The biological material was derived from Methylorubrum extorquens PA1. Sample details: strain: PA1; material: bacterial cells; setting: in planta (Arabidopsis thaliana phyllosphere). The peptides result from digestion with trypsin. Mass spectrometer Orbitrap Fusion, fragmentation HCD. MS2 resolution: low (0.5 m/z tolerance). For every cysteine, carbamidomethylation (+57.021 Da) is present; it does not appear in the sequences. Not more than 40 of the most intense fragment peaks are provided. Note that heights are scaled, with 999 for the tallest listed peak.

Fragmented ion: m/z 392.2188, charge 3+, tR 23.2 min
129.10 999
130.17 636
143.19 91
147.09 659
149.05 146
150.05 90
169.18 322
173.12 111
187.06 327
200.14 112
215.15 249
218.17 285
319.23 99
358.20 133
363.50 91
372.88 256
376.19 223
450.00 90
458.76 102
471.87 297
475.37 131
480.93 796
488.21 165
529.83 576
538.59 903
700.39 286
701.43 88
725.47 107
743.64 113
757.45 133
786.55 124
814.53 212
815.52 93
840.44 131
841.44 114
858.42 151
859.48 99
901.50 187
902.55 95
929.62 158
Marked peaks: 129.10 is y1-H2O | 147.09 is y1 | 187.06 is a2 | 200.14 is y2-H2O | 215.15 is b2 | 218.17 is y2 | 319.23 is y3 | 358.20 is y4-H2O | 372.88 is y7 2+ | 376.19 is y4 | 471.87 is y9-H2O 2+ | 475.37 is y5 | 480.93 is y9 2+ | 538.59 is y10 2+ | 700.39 is b6 | 701.43 is b6 M+1
Sequences that fit:
* VDTDRIVGTAK (prob. 0.99)
Precursor error: -0.7 ppm
Share of listed intensity explained: 59%
Protein match: CsbD-like domain-containing protein (BK022_13120, A0A1S1P3S1)
Residues: 2-12
Protein's organism: Methylorubrum extorquens
Measured neutral mass: 1173.635 Da